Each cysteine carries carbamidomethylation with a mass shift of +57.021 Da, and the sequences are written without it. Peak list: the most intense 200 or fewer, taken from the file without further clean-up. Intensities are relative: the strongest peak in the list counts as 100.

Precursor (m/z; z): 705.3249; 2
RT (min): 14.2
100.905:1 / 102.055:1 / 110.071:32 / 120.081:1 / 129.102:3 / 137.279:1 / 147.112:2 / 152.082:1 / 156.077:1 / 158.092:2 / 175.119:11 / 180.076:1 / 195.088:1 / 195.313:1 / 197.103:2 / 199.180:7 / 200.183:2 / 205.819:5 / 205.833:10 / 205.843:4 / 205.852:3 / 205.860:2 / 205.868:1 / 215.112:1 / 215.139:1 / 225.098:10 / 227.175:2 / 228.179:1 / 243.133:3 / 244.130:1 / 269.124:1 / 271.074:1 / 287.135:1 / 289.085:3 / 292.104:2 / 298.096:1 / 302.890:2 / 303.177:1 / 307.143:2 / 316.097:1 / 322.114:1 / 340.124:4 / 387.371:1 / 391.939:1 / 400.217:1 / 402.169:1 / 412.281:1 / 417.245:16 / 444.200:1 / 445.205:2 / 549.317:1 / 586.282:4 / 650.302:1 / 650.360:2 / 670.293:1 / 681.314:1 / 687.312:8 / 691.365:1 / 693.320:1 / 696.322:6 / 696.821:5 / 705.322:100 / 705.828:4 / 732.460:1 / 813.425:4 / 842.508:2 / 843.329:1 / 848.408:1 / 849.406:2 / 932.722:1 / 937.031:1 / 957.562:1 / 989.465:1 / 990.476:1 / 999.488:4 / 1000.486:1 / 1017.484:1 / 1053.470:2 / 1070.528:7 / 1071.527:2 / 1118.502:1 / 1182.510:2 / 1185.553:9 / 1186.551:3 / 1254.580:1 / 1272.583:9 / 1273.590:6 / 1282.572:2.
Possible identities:
#1 HSDAGEYTFVAGR	confident
Modified residues: none; Calculated mass: 1408.6371 Da; Error: -1.3 ppm; Intensity explained: 64%; Backbone bonds with an ion: 9 of 12; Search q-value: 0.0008; Protein match: Titin (Ttn, A2ASS6); Stretches of unproven order: G5-E6, F9-V10, A11-G12
Matched peaks: 102.055 E immonium, 110.071 H immonium, 120.081 F immonium, 158.092 y1-NH3, 175.119 y1, 197.103 a2, 215.112 y2-NH3, 225.098 b2, 303.177 y3, 322.114 b3-H2O, 340.124 b3, 549.317 y5, 650.360 y6, 696.322 parent-H2O 2+, 696.821 parent-H2O 2+ M+1, 705.322 parent 2+, 705.828 parent 2+ M+1, 813.425 y7, 843.329 b8-H2O, 999.488 y9, 1000.486 y9 M+1, 1070.528 y10, 1071.527 y10 M+1, 1185.553 y11, 1186.551 y11 M+1, 1254.580 y12-H2O, 1272.583 y12, 1273.590 y12 M+1

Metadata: The biological material was derived from Mus musculus. Experimental condition: treatment: IgG control pull-down. Proteins were subjected to digestion with trypsin. The measurements used Q Exactive as the mass spectrometer and HCD for fragmentation.